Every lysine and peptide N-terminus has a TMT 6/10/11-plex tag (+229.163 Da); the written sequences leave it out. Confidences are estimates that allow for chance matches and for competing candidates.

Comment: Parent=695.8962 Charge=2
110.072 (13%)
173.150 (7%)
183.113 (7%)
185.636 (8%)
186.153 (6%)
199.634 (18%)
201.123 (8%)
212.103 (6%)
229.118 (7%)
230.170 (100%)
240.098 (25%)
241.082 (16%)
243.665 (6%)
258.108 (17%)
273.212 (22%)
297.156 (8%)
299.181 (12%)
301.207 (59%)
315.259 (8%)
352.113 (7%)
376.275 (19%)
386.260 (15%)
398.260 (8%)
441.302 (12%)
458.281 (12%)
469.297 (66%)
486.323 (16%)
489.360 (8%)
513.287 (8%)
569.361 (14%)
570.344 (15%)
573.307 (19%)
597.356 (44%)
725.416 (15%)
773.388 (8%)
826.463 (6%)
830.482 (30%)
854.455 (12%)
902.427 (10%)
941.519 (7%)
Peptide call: IDDAEEIK
Reliability: fairly high, 90%
Modifications: only the fixed ones
Molecular formula: C55[13C]8H105N11[15N]2O21
Calculated monoisotopic mass: 1389.7757 Da
Precursor mass error: +1.5 ppm
Intensity explained: 26%
Backbone bonds with an ion: 5 of 7
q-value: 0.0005
Protein: MBD domain-containing protein (KIW84_077030, A0A9D5A341)
Stretches of unproven order: I1-D2, A4-E5
Fragment assignments: 230.170 = intact tag; 376.275 = y1+; 573.307 = b3+; 458.281 = b2+; 902.427 = b6+; 773.388 = b5+; 489.360 = y2+; 315.259 = a1+

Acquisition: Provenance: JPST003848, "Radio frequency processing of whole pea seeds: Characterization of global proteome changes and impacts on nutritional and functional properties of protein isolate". Sampled organism(s): Lathyrus oleraceus subsp. oleraceus. Sample conditions: material: seed protein isolate. Digestion: trypsin. Peptides were fragmented with HCD and the spectra were recorded on Q Exactive.